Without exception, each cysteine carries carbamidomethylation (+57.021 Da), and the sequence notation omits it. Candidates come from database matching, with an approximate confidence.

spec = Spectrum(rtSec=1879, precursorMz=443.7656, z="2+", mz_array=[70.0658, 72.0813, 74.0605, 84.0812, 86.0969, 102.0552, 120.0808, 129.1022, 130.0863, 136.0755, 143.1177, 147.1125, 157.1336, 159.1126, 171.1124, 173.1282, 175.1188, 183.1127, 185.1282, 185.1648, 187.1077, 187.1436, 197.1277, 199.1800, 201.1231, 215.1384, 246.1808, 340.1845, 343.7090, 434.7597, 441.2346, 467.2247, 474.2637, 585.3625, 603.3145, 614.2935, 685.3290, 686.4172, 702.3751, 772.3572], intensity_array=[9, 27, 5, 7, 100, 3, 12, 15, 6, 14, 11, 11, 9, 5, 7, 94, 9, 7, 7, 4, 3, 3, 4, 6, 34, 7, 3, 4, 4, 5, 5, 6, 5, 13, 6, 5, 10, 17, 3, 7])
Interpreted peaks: [(70.0658, "immonium P"), (72.0813, "immonium V"), (74.0605, "immonium T"), (84.0812, "immonium K-17"), (86.0969, "immonium L/I"), (102.0552, "immonium E"), (129.1022, "y1-18"), (130.0863, "y1-17"), (147.1125, "y1"), (173.1282, "a2"), (183.1127, "b2-18"), (187.1436, "internal-IT-28"), (197.1277, "internal-IT-18"), (201.1231, "b2"), (215.1384, "internal-IT"), (246.1808, "y2"), (340.1845, "internal-PEI"), (343.7090, "y6^2"), (434.7597, "precursor-18^2"), (441.2346, "internal-ITPE"), (585.3625, "y5"), (686.4172, "y6")]
Rank 1: SITPEIVK, probability 0.95
Theoretical neutral mass: 885.5171 Da; Precursor error: -0.5 ppm; Explained intensity: 75%; Bonds covered: 4 of 7; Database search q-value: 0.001; Measured neutral mass: 885.517 Da; Order not fixed by the main ion series: S1-I2, P4-I6

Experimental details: The sample was digested using trypsin.